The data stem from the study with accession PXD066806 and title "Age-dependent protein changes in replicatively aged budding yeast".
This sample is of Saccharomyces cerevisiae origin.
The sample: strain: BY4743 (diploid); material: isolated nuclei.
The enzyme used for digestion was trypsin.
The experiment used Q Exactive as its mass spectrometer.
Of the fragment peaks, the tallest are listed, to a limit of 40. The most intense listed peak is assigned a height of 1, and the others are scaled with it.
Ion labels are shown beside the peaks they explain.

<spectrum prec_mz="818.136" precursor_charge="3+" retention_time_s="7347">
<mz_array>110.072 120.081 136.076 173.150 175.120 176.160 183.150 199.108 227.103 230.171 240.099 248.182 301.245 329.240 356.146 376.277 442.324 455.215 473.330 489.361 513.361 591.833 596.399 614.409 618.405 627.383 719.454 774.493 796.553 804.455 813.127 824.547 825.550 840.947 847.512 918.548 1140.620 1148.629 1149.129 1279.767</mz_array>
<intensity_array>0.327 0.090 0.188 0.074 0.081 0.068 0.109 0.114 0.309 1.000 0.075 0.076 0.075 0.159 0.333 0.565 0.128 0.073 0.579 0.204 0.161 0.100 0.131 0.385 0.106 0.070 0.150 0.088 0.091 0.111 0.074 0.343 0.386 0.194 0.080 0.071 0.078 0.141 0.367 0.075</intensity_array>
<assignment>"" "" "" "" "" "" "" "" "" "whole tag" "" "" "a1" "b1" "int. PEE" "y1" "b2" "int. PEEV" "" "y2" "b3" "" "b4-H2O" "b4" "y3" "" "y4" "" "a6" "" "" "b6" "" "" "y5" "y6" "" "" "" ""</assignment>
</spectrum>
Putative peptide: [TMT6plex]-VLATPIPEEVQQAQTEIK[TMT6plex] (near certain, 99%)
Elemental formula: C104[13C]8H188N24[15N]2O34
Theoretical neutral mass: 2451.3990 Da
Cleavages seen: 11 of 17
Organism: Saccharomyces cerevisiae
Residues whose order the peaks leave open: P5-I6, P7-Q12